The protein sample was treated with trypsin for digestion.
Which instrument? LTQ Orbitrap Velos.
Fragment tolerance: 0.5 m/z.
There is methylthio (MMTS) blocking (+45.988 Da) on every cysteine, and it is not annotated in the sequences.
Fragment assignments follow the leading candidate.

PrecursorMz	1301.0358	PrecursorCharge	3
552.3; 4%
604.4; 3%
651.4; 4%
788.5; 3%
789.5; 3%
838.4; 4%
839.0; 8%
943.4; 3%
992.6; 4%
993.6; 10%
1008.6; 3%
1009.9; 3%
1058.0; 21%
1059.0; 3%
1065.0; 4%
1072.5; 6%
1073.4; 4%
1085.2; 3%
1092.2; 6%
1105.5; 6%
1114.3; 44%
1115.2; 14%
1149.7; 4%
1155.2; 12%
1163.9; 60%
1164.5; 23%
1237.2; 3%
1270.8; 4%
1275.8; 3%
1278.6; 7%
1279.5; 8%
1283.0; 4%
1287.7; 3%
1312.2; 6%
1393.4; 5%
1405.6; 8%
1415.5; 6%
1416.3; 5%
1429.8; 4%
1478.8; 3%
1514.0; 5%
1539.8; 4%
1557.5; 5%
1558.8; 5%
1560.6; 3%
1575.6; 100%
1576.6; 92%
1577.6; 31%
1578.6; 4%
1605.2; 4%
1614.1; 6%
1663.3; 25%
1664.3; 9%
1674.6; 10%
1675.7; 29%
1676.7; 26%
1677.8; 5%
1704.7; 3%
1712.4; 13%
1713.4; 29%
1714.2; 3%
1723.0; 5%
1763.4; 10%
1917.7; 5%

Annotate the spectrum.
1278.6 y11
1575.6 y14
1674.6 y15
1008.6 y18++
1065.0 y19++
1072.5 b10
1675.7 b15
943.4 b17++
1058.0 b19++
1114.3 b20++
1163.9 b21++
1312.2 b24++
1663.3 b30++
1712.4 b31++
1763.4 b32++
1557.5 y14-H2O
1155.2 b21-NH3++
1073.4 b10 13C
1676.7 b15 13C

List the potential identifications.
{"NQVIVAHPVNPPYFVPLVELVPAEWTDSLVVTTTR": "99%"}

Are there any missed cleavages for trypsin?
No missed sites.

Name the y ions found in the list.
y11, y14, y15, y18 and y19.

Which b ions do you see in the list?
b10, b15, b17, b19, b20, b21, b24, b30, b31 and b32.